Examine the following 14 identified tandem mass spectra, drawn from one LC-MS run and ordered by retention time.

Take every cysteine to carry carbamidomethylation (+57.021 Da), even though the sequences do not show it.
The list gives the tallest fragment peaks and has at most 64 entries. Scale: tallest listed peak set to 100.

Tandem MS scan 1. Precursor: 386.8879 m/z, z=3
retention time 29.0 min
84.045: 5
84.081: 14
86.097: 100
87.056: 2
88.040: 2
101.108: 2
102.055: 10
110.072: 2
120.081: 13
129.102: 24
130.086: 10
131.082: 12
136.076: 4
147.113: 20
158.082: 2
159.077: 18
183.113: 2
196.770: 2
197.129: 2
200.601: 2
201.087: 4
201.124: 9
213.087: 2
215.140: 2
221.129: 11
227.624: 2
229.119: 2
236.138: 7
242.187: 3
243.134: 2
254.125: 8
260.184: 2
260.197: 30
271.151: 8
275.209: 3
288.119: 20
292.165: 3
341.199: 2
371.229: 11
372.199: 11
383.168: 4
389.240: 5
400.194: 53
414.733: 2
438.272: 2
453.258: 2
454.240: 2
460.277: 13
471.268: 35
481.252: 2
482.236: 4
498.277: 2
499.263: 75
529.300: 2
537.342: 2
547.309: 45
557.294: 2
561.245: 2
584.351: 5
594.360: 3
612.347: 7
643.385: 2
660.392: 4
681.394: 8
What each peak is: 147.113 [y1] | 260.197 [y2] | 389.240 [y3] | 460.277 [y4] | 547.309 [y5] | 660.392 [y6] | 271.151 [b2] | 400.194 [b3] | 200.601 [b3^2] | 499.263 [b4] | 612.347 [b5] | 129.102 [y1-H2O] | 130.086 [y1-NH3] | 242.187 [y2-H2O] | 371.229 [y3-H2O] | 529.300 [y5-H2O] | 254.125 [b2-NH3] | 383.168 [b3-NH3] | 481.252 [b4-H2O] | 482.236 [b4-NH3] | 87.056 [a1] | 372.199 [a3] | 471.268 [a4] | 584.351 [a5] | 131.082 [SA-CO internal] | 159.077 [SA internal] | 183.113 [LS-H2O internal] | 201.087 [AE internal] | 201.124 [LS internal] | 215.140 [EL-CO internal] | 229.119 [EV internal] | 243.134 [EL internal] | 288.119 [SAE internal] | 84.045 [imm(E-H2O)] | 84.081 [imm(K-NH3)] | 86.097 [imm(L/I)] | 101.108 [imm(K)] | 102.055 [imm(E)]
Plausible peptides:
1. NREVLSAELK	99%
Protein: Glutathione S-transferase rho (A0A8P4G7K0)
Location: 114-123
Precursor neutral mass: 1157.642 Da

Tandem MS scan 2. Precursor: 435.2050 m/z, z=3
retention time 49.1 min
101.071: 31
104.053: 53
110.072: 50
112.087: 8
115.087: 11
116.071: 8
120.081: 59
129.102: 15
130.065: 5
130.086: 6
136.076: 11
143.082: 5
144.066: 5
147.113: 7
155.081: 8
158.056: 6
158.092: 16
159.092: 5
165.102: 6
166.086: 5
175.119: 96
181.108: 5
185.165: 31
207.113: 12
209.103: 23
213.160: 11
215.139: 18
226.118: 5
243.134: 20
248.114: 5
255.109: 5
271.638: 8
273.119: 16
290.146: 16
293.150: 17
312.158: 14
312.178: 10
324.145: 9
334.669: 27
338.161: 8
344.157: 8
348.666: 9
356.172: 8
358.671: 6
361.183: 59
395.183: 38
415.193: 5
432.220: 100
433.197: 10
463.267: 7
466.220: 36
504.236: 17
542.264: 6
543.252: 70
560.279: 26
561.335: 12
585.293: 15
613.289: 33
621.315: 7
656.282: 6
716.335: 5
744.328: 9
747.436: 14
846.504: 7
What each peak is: 175.119 [y1] | 290.146 [y2] | 361.183 [y3] | 432.220 [y4] | 560.279 [y5] | 395.183 [b3] | 466.220 [b4] | 613.289 [b5] | 744.328 [b6] | 158.092 [y1-NH3] | 273.119 [y2-NH3] | 344.157 [y3-NH3] | 415.193 [y4-NH3] | 542.264 [y5-H2O] | 543.252 [y5-NH3] | 271.638 [y5-H2O^2] | 585.293 [a5] | 716.335 [a6] | 115.087 [AA-CO internal] | 143.082 [AA internal] | 181.108 [HA-CO internal] | 209.103 [HA internal] | 324.145 [WH internal] | 356.172 [HAF internal] | 101.071 [imm(Q)] | 104.053 [imm(M)] | 110.072 [imm(H)] | 112.087 [imm(R-NH3)] | 120.081 [imm(F)] | 159.092 [imm(W)]
Plausible peptides:
1. AWHAFMQAADR	99%
Protein: F-BAR domain-containing protein (pacsin3, A0A8C4HG94)
Location: 80-90
Precursor neutral mass: 1302.593 Da

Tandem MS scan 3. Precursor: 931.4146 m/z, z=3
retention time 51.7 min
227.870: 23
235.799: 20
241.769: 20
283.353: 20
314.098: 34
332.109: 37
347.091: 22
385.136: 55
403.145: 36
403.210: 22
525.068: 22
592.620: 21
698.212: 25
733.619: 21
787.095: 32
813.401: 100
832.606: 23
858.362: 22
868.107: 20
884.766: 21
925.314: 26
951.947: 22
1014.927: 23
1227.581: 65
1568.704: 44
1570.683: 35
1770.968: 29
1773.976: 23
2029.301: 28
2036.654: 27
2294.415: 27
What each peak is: 403.210 [y3] | 813.401 [y7] | 1227.581 [y11] | 1568.704 [y14] | 332.109 [b3] | 403.145 [b4] | 314.098 [b3-H2O] | 385.136 [b4-H2O]
Plausible peptides:
1. DDTAYTQVSDKPDEPSETPANQPMR	90%
Protein: Lysosome membrane protein 2 (scarb2a, A0A8C4DEG6)
Location: 491-515
Precursor neutral mass: 2791.222 Da

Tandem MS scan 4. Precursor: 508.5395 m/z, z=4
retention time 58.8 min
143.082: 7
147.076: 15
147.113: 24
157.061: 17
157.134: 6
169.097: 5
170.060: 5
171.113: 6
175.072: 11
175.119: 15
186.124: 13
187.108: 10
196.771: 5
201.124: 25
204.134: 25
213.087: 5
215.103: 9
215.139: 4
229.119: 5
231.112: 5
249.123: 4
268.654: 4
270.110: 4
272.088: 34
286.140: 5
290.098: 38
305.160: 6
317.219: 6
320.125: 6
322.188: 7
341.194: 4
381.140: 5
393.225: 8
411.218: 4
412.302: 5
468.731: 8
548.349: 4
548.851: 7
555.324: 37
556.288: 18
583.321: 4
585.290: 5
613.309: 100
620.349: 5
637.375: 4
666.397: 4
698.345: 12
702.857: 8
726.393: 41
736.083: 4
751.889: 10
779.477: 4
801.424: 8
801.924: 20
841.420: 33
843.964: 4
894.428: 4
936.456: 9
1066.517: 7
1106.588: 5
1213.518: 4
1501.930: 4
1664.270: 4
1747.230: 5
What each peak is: 147.113 [y1] | 204.134 [y2] | 317.219 [y3] | 548.349 [y10^2] | 555.324 [b5] | 411.218 [b7^2] | 936.456 [b8] | 468.731 [b8^2] | 751.889 [b13^2] | 801.424 [b14^2] | 186.124 [y2-H2O] | 187.108 [y2-NH3]
Plausible peptides:
1. RLAVDHEDVRPDVVILGK	90%
Protein: Ornithine aminotransferase (oat, A0A8C4DZL8)
Location: 280-297
Precursor neutral mass: 2030.129 Da

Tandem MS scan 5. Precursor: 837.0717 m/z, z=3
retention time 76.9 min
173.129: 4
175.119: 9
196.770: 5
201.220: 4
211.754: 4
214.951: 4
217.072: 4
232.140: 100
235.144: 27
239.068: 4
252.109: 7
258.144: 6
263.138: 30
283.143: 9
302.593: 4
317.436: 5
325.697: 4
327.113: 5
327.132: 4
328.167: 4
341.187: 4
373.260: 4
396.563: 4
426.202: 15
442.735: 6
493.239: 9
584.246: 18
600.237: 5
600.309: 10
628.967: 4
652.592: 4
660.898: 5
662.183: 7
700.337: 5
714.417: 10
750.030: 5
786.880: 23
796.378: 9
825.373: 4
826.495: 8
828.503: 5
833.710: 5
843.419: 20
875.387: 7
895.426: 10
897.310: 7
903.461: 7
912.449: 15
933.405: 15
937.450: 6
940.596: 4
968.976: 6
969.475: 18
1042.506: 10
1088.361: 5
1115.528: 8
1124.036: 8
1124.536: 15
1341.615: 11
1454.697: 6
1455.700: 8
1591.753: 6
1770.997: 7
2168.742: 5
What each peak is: 175.119 [y1] | 232.140 [y2] | 600.309 [y6] | 786.880 [y14^2] | 843.419 [y15^2] | 968.976 [y17^2] | 1042.506 [y18^2] | 1124.036 [y19^2] | 263.138 [b2] | 426.202 [b3] | 937.450 [b7] | 1115.528 [y19-NH3^2] | 235.144 [a2] | 252.109 [NH internal] | 327.132 [YY internal] | 1124.536 [y19^2 13C]
Plausible peptides:
1. VYYFNHITNASQWERPVGDGR	90%
Protein: Peptidyl-prolyl cis-trans isomerase (pin1, A0A8C4HFF3)
Location: 22-42
Precursor neutral mass: 2508.193 Da

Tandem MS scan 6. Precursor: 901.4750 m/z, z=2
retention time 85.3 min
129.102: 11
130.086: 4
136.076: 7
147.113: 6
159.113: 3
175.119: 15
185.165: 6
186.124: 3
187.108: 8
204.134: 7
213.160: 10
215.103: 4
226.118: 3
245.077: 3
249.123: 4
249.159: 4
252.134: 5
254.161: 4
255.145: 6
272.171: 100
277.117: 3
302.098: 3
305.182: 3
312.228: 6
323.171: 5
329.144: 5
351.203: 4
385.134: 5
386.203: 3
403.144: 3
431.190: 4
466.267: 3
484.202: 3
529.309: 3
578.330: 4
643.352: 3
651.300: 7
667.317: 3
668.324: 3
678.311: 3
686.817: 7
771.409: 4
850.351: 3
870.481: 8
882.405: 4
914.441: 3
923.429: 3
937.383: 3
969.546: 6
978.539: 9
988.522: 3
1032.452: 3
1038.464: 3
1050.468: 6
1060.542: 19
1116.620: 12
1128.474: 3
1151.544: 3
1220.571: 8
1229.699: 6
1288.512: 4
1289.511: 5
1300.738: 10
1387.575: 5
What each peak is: 147.113 [y1] | 529.309 [y4] | 643.352 [y5] | 771.409 [y6] | 870.481 [y7] | 969.546 [y8] | 1116.620 [y9] | 1229.699 [y10] | 1300.738 [y11] | 245.077 [b2] | 302.098 [b3] | 403.144 [b4] | 129.102 [y1-H2O] | 130.086 [y1-NH3] | 385.134 [b4-H2O] | 484.202 [b5-H2O] | 668.324 [b7-H2O]
Plausible peptides:
1. DEGTVALFVVQNPERK	99%
Protein: 3-hydroxyanthranilate 3,4-dioxygenase (HAAO, A0A8C4GEC1)
Location: 270-285
Precursor neutral mass: 1800.935 Da

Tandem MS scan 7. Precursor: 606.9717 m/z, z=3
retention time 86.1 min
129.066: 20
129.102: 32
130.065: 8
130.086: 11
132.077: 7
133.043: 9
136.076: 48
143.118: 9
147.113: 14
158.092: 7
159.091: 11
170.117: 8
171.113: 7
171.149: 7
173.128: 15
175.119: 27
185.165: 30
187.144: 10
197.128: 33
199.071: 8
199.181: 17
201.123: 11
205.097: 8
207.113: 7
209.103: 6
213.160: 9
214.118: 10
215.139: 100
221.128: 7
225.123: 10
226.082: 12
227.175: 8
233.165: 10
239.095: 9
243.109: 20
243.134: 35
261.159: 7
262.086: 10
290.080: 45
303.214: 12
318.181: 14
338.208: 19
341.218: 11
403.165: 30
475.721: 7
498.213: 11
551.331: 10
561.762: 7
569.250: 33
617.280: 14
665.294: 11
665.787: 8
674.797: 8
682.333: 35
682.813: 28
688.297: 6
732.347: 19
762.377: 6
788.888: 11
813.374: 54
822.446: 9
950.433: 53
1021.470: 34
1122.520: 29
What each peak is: 175.119 [y1] | 498.213 [y3] | 569.250 [y4] | 682.333 [y5] | 813.374 [y6] | 950.433 [y7] | 475.721 [y7^2] | 1021.470 [y8] | 1122.520 [y9] | 561.762 [y9^2] | 682.813 [y11^2] | 732.347 [y12^2] | 788.888 [y13^2] | 243.134 [b2] | 158.092 [y1-NH3] | 617.280 [y10-NH3^2] | 225.123 [b2-H2O] | 338.208 [b3-H2O] | 215.139 [a2] | 185.165 [LV-CO internal] | 199.181 [IL-CO internal] | 209.103 [AH internal] | 213.160 [LV internal] | 214.118 [VN internal] | 227.175 [IL internal] | 243.109 [NQ internal] | 133.043 [imm(C(cam))] | 136.076 [imm(Y)]
Plausible peptides:
1. EILVNQTAHMLACYR	99%
Protein: SEC24 homolog D, COPII coat complex component (sec24d, A0A8C4I6M0)
Location: 839-853
Precursor neutral mass: 1817.893 Da

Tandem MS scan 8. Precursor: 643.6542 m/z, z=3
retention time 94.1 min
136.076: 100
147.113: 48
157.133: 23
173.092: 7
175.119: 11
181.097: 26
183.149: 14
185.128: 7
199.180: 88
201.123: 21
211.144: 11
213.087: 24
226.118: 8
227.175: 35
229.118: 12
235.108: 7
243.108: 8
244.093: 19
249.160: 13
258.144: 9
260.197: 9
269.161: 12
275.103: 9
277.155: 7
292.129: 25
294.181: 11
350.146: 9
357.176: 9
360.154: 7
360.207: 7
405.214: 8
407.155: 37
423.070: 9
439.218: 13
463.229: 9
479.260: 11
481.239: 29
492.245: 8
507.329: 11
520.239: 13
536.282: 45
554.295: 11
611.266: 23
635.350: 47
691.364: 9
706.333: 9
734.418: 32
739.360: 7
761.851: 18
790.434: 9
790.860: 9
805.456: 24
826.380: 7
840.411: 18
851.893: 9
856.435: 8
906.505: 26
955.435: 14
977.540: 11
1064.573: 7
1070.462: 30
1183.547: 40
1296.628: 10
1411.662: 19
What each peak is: 147.113 [y1] | 439.218 [y3] | 611.266 [y5] | 739.360 [y6] | 840.411 [y7] | 955.435 [y8] | 1070.462 [y9] | 1183.547 [y10] | 1296.628 [y11] | 1411.662 [y12] | 706.333 [y12^2] | 851.893 [y14^2] | 227.175 [b2] | 258.144 [y2-H2O] | 761.851 [y13-NH3^2] | 199.180 [a2] | 201.123 [DI-CO internal] | 229.118 [DI internal] | 244.093 [QD internal] | 249.160 [LY-CO internal] | 277.155 [LY internal] | 292.129 [YQ internal] | 357.176 [QDI internal] | 405.214 [LYQ internal] | 407.155 [YQD internal] | 520.239 [LYQD internal] | 136.076 [imm(Y)]
Plausible peptides:
1. ILYQDILDDTKGDYEK	99%
Protein: Annexin (anxa1a, A0A8C4DW00)
Location: 319-334
Precursor neutral mass: 1927.941 Da

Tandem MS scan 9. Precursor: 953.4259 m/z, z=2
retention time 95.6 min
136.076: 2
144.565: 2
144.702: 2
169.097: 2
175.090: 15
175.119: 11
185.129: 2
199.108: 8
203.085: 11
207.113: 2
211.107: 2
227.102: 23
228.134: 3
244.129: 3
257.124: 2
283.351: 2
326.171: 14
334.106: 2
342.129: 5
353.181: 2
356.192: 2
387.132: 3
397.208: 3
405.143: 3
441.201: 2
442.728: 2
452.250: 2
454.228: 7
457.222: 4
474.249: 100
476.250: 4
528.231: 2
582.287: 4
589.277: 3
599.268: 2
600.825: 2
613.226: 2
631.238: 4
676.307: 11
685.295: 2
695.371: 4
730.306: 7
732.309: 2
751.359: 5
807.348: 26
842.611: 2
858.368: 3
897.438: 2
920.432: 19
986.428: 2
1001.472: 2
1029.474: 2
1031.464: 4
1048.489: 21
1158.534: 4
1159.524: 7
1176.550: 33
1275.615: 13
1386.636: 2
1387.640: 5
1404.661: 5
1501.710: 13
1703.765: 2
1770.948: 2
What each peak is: 175.119 [y1] | 474.249 [y4] | 589.277 [y5] | 676.307 [y6] | 807.348 [y7] | 920.432 [y8] | 1048.489 [y9] | 1176.550 [y10] | 1275.615 [y11] | 1404.661 [y12] | 1501.710 [y13] | 751.359 [y13^2] | 1703.765 [y15] | 203.085 [b2] | 405.143 [b4] | 631.238 [b6] | 730.306 [b7] | 858.368 [b8] | 986.428 [b9] | 457.222 [y4-NH3] | 1031.464 [y9-NH3] | 1158.534 [y10-H2O] | 1159.524 [y10-NH3] | 1386.636 [y12-H2O] | 1387.640 [y12-NH3] | 387.132 [b4-H2O] | 613.226 [b6-H2O] | 175.090 [a2] | 169.097 [PA internal] | 199.108 [PE-CO internal] | 227.102 [PE internal] | 228.134 [VQ internal] | 257.124 [QQ internal] | 326.171 [PEV internal] | 334.106 [MSD internal] | 342.129 [DPE internal] | 356.192 [VQQ internal] | 441.201 [DPEV internal] | 454.228 [PEVQ internal] | 582.287 [PEVQQ internal] | 695.371 [PEVQQI internal]
Plausible peptides:
1. AMSDPEVQQIMSDPAMR	99%
Protein: Stress-induced-phosphoprotein 1 (stip1, A0A8C4I188)
Location: 512-528
Precursor neutral mass: 1904.837 Da

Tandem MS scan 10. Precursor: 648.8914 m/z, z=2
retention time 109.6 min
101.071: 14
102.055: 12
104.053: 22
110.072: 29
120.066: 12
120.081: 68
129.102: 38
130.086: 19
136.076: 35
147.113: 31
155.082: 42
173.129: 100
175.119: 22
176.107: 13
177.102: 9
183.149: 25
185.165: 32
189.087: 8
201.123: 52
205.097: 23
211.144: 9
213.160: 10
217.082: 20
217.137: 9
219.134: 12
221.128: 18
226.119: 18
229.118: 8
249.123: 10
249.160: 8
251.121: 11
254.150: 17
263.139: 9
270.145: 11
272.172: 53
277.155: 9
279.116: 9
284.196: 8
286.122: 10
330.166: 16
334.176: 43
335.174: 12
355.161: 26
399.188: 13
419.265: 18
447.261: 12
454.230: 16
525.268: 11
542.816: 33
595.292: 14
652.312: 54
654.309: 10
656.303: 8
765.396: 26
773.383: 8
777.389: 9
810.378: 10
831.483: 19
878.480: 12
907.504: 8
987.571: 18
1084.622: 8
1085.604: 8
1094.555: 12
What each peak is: 147.113 [y1] | 831.483 [y7] | 987.571 [y9] | 1084.622 [y10] | 542.816 [y10^2] | 213.160 [b2] | 129.102 [y1-H2O] | 130.086 [y1-NH3] | 185.165 [a2] | 102.055 [imm(E)]
Plausible peptides:
1. LVPGVTLDLIEK	90%
Protein: Regulatory-associated protein of mTOR (rptor, A0A8C4F5N0)
Location: 288-299
Precursor neutral mass: 1295.768 Da

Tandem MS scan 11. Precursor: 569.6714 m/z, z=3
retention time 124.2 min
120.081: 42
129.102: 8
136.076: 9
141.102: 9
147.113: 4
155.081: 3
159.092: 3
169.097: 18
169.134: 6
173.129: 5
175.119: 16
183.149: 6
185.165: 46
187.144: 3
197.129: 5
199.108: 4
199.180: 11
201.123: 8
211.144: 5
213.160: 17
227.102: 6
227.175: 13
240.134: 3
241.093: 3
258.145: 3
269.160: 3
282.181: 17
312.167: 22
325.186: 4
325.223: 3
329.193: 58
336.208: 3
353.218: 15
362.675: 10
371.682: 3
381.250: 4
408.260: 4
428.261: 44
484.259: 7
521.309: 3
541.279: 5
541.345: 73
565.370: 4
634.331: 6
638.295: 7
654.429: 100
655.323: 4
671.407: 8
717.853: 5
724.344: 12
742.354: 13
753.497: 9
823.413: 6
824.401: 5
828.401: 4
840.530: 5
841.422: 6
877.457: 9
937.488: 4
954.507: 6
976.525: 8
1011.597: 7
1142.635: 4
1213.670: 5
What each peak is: 175.119 [y1] | 329.193 [y3] | 428.261 [y4] | 541.345 [y5] | 654.429 [y6] | 753.497 [y7] | 840.530 [y8] | 1011.597 [y10] | 1142.635 [y11] | 1213.670 [y12] | 213.160 [b2] | 381.250 [b4] | 565.370 [b6] | 954.507 [b10] | 312.167 [y3-NH3] | 937.488 [b10-NH3] | 185.165 [a2] | 141.102 [PA-CO internal] | 155.081 [PG internal] | 169.097 [PA internal] | 169.134 [VP-CO internal] | 183.149 [LP-CO internal] | 197.129 [VP internal] | 199.180 [II-CO internal] | 211.144 [LP internal] | 227.175 [II internal] | 282.181 [LPA internal] | 353.218 [PALA internal] | 484.259 [PALAM internal] | 541.279 [PALAMG internal]
Plausible peptides:
1. VLPALAMGNSVIIVPGR	99%
Protein: Aldehyde dehydrogenase 16 family, member A1 (aldh16a1, A0A8C4HNL2)
Location: 178-194
Precursor neutral mass: 1705.992 Da

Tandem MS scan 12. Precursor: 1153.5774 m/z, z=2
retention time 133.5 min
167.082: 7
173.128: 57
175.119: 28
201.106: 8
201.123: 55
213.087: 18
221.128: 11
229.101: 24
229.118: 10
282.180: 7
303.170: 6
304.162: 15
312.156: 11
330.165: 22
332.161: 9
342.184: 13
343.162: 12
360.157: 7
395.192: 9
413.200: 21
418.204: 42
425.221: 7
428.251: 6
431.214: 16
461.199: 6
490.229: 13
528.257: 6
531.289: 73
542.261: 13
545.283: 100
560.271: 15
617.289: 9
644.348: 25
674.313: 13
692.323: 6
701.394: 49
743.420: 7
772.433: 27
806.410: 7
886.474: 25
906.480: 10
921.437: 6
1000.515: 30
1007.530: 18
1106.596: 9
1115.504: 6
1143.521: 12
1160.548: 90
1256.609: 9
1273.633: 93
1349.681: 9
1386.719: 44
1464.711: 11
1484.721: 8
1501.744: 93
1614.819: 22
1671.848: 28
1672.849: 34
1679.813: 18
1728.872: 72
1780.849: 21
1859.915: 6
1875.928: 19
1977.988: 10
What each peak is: 175.119 [y1] | 304.162 [y2] | 418.204 [y3] | 531.289 [y4] | 701.394 [y6] | 772.433 [y7] | 886.474 [y8] | 1000.515 [y9] | 1160.548 [y10] | 1273.633 [y11] | 1386.719 [y12] | 1501.744 [y13] | 1614.819 [y14] | 1671.848 [y15] | 1728.872 [y16] | 1875.928 [y17] | 201.123 [b2] | 330.165 [b3] | 431.214 [b4] | 692.323 [b7] | 1143.521 [y10-NH3] | 1256.609 [y11-NH3] | 1484.721 [y13-NH3] | 312.156 [b3-H2O] | 413.200 [b4-H2O] | 560.271 [b5-H2O] | 617.289 [b6-H2O] | 674.313 [b7-H2O] | 173.128 [a2] | 229.118 [VE internal] | 343.162 [GGID internal] | 1672.849 [y15 13C]
Plausible peptides:
1. TVETFGGIDILCNNAGILNER	99%
Protein: 15-hydroxyprostaglandin dehydrogenase [NAD(+)] (LOC127363653, A0A8C4EY90)
Location: 78-98
Precursor neutral mass: 2305.140 Da

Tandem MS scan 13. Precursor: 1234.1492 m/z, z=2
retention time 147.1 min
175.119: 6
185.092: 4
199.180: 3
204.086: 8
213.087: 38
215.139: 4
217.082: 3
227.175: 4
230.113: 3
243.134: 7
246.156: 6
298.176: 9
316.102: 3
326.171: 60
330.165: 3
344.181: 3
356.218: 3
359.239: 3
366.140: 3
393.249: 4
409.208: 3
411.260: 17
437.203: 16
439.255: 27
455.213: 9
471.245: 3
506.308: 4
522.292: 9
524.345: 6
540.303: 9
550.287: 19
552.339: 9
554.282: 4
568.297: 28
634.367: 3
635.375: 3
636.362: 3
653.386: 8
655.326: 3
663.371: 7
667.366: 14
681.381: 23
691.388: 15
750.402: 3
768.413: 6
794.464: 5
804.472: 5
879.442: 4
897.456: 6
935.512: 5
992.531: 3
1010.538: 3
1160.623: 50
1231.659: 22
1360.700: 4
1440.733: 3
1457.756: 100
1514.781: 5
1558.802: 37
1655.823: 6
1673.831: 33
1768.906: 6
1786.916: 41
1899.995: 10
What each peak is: 175.119 [y1] | 246.156 [y2] | 359.239 [y3] | 506.308 [y4] | 634.367 [y5] | 691.388 [y6] | 804.472 [y7] | 935.512 [y8] | 1160.623 [y10] | 1231.659 [y11] | 1360.700 [y12] | 1457.756 [y13] | 1558.802 [y14] | 1673.831 [y15] | 1786.916 [y16] | 1899.995 [y17] | 243.134 [b2] | 455.213 [b4] | 568.297 [b5] | 681.381 [b6] | 794.464 [b7] | 1010.538 [b9] | 1440.733 [y13-NH3] | 1655.823 [y15-H2O] | 1768.906 [y16-H2O] | 437.203 [b4-H2O] | 550.287 [b5-H2O] | 663.371 [b6-H2O] | 992.531 [b9-H2O] | 1514.781 [b14-H2O] | 215.139 [a2] | 540.303 [a5] | 653.386 [a6] | 185.092 [PD-CO internal] | 199.180 [LI-CO internal] | 213.087 [PD internal] | 217.082 [DT internal] | 227.175 [LI internal] | 326.171 [LPD internal] | 330.165 [LDT internal] | 439.255 [LPDL internal] | 552.339 [PDLIL internal] | 655.326 [PQMLGQ internal] | 667.366 [PDLILD internal]
Plausible peptides:
1. ELPDLILDTPEAPQMLGQFIAR	99%
Protein: Programmed cell death protein 4 (pdcd4a, A0A8C4ED26)
Location: 247-268
Precursor neutral mass: 2466.284 Da

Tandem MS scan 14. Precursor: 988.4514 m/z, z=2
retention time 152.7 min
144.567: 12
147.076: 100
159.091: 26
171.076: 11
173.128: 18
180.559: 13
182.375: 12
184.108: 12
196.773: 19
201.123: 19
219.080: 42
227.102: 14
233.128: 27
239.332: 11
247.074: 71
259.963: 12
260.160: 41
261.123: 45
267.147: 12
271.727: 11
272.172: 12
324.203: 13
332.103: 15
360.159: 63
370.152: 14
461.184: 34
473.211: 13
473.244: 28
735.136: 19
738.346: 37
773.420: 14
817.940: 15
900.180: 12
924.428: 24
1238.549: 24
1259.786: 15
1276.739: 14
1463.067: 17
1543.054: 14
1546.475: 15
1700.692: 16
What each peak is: 147.076 [y1] | 260.160 [y2] | 738.346 [y6] | 924.428 [y7] | 247.074 [b2] | 360.159 [b3] | 473.244 [b4] | 1238.549 [b11] | 219.080 [a2] | 173.128 [LS-CO internal] | 201.123 [LS internal] | 233.128 [PY-CO internal] | 261.123 [PY internal] | 159.091 [imm(W)]
Plausible peptides:
1. DMLLSGSSFNWPYMSIQ	90%
Precursor neutral mass: 1974.888 Da

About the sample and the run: The sample originates from Dicentrarchus labrax. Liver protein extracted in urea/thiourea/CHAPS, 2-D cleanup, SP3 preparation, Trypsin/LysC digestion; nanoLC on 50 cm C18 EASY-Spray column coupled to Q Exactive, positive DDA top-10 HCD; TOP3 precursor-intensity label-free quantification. Conditions of this sample: material: liver; time: 85 days of feeding. Enzymatic digestion was performed using trypsin. Note that the instrument was Q Exactive.